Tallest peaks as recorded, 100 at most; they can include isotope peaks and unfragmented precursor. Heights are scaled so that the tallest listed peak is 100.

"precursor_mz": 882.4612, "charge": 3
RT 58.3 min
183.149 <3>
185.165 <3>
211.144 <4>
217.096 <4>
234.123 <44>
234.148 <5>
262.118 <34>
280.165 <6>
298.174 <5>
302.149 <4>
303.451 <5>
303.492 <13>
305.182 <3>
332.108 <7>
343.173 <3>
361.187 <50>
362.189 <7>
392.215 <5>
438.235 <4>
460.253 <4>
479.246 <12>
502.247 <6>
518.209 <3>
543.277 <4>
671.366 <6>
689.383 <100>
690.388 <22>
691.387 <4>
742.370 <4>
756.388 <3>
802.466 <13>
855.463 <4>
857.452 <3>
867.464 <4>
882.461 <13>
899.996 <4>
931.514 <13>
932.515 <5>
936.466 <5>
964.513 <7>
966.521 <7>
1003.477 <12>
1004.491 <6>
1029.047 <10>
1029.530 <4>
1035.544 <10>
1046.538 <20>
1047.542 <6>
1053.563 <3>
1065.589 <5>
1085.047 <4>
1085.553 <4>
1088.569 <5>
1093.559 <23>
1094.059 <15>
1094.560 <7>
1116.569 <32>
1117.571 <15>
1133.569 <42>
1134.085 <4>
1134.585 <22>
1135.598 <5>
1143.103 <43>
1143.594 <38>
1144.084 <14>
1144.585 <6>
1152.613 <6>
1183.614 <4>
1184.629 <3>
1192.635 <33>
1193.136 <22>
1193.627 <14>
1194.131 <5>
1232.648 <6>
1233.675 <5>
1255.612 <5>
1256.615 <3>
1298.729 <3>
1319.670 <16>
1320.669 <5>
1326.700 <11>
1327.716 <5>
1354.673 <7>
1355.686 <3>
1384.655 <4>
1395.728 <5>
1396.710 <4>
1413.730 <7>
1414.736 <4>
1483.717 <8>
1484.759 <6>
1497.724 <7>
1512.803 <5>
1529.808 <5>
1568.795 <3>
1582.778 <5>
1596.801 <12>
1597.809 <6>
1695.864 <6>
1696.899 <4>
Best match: NFVVEEERLPISVSDEIPLSSASK (confidence 99%)
Formula: C116H189N29O41; Theoretical neutral mass: 2644.3596 Da; Matched intensity: 72%; Bond coverage: 19 of 23; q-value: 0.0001; From protein: 205 kDa microtubule-associated protein (Map205, P23226); Residues: 690-713; Taxon: Drosophila melanogaster; Neutral mass: 2644.362 Da
Peak labels: 183.149 = internal-LP-CO | 211.144 = internal-LP | 234.123 = a2 | 234.148 = y2 | 262.118 = b2 | 280.165 = internal-PIS-H2O | 298.174 = internal-PIS | 305.182 = y3 | 332.108 = internal-SDE | 343.173 = b3-H2O | 361.187 = b3 | 362.189 = b3 iso1 | 392.215 = y4 | 460.253 = b4 | 479.246 = y5 | 502.247 = b8²⁺ | 543.277 = internal-PLSSAS | 671.366 = y7-H2O | 689.383 = y7 | 690.388 = y7 iso1 | 691.387 = y7 iso2 | 756.388 = y15-H2O²⁺ | 802.466 = y8 | 882.461 = prec³⁺ | 899.996 = y17²⁺ | 931.514 = y9 | 932.515 = y9 iso1 | 964.513 = y18²⁺ | 1003.477 = b8 | 1029.047 = y19²⁺ | 1029.530 = y10-NH3 | 1046.538 = y10 | 1047.542 = y10 iso1 | 1085.047 = y20-NH3²⁺ | 1085.553 = y20-NH3²⁺ iso1 | 1088.569 = a9 | 1093.559 = y20²⁺ | 1094.059 = y20²⁺ iso1 | 1094.560 = y20²⁺ iso2 | 1116.569 = b9 | 1117.571 = b9 iso1 | 1133.569 = y11 | 1134.085 = y21-H2O²⁺ | 1143.103 = y21²⁺ | 1183.614 = y22-H2O²⁺ | 1192.635 = y22²⁺ | 1193.136 = y22²⁺ iso1 | 1232.648 = y12 | 1319.670 = y13 | 1320.669 = y13 iso1 | 1326.700 = b11 | 1395.728 = b12-H2O | 1396.710 = b12-NH3 | 1413.730 = b12 | 1414.736 = b12 iso1 | 1512.803 = b13 | 1529.808 = y15

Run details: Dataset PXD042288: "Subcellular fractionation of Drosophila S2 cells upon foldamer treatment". Sample organism: Drosophila melanogaster. Experimental condition: material: cultured cells; medium: Schneider's Drosophila medium; time: 48 h. The proteins had been digested by trypsin. Which instrument and fragmentation? Q Exactive HF and HCD.